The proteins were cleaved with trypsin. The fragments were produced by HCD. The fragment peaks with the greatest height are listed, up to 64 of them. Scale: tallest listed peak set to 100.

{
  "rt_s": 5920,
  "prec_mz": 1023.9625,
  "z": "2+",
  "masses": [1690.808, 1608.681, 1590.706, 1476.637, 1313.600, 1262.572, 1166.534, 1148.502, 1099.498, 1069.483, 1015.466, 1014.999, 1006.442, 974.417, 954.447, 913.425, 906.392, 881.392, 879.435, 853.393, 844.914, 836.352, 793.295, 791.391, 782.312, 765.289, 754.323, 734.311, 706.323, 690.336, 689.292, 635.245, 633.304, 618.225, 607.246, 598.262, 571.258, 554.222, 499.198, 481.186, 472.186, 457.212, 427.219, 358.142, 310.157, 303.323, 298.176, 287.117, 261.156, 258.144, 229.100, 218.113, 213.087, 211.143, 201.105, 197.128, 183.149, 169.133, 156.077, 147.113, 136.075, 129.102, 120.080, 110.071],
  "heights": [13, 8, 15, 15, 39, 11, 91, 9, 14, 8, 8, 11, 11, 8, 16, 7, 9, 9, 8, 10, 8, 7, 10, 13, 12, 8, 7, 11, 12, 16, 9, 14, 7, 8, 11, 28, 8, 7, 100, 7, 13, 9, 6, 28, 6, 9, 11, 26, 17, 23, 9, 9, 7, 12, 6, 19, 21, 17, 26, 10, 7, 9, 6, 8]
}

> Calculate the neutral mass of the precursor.
M = (m/z − 1.00728) × 2 = 2045.910 Da.

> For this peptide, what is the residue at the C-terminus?
K = lysine.

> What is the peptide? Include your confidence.
1. VPMENYFPDYTGGSDINK: very high

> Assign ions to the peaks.
147.113 [y1 +K], 261.156 [y2 +N], 690.336 [y7], 791.391 [y8 +T], 954.447 [y9 +Y], 1069.483 [y10 +D], 1166.534 [y11 +P], 1313.600 [y12 +F], 1590.706 [y14 +NY], 974.417 [y17++ +PME], 197.128 [b2 +VP], 457.212 [b4 +ME], 571.258 [b5 +N], 734.311 [b6 +Y], 881.392 [b7 +F], 129.102 [y1-H2O], 1148.502 [y11-H2O], 310.157 [b3-H2O], 554.222 [b5-NH3], 169.133 [a2], 706.323 [a6], 853.393 [a7], 358.142 [internal PME], 472.186 [internal PMEN], 635.245 [internal PMENY], 120.080 [imm(F)], 136.075 [imm(Y)]

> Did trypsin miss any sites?
None present.

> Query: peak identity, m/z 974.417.
mz=974.417; ion=y17++; description=the last 17 residues (PMENYFPDYTGGSDINK), charge 2+